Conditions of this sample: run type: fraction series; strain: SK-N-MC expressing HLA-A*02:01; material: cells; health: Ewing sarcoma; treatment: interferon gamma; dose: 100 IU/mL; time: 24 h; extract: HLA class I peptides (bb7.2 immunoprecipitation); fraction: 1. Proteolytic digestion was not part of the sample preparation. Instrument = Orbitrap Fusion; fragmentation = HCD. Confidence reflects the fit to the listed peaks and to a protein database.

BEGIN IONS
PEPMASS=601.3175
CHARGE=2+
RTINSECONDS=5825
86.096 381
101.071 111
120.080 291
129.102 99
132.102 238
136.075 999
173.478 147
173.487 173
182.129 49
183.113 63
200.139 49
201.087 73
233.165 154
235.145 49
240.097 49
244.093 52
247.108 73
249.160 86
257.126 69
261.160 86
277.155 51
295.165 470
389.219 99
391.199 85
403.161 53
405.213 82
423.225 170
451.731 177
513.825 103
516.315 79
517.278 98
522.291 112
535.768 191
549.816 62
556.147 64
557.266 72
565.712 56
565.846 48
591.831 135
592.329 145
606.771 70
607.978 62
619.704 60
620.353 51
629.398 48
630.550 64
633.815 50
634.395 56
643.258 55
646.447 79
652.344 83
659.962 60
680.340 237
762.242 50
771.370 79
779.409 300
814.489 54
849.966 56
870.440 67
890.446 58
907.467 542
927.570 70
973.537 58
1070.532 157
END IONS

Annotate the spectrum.
132.10 = y1 +L | 295.17 = y2 +Y | 423.23 = y3 +Q | 522.29 = y4 +V | 261.16 = b2 +FL | 389.22 = b3 +Q | 517.28 = b4 +Q | 680.34 = b5 +Y | 779.41 = b6 +V | 907.47 = b7 +Q | 1070.53 = b8 +Y | 277.16 = y2-H2O | 405.21 = y3-H2O | 890.45 = b7-NH3 | 233.17 = a2 | 652.34 = a5 | 257.13 = internal QQ | 391.20 = internal QYV | 86.10 = imm L/I | 101.07 = imm Q | 120.08 = imm F | 136.08 = imm Y

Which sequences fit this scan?
FLQQYVQYL
Est. probability: 99%
Competing matches: none in contention

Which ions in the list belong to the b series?
b2, b3, b4, b5, b6, b7 and b8.

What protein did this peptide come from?
KICSTOR complex protein SZT2 (SZT2, Q5T011), residues 2916 to 2924.

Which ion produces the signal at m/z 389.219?
Peak m/z 389.219 -> b3: the first 3 residues (FLQ), charge 1+.

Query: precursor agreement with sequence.
Error in ppm: +2.1 (calculated m/z 601.3162).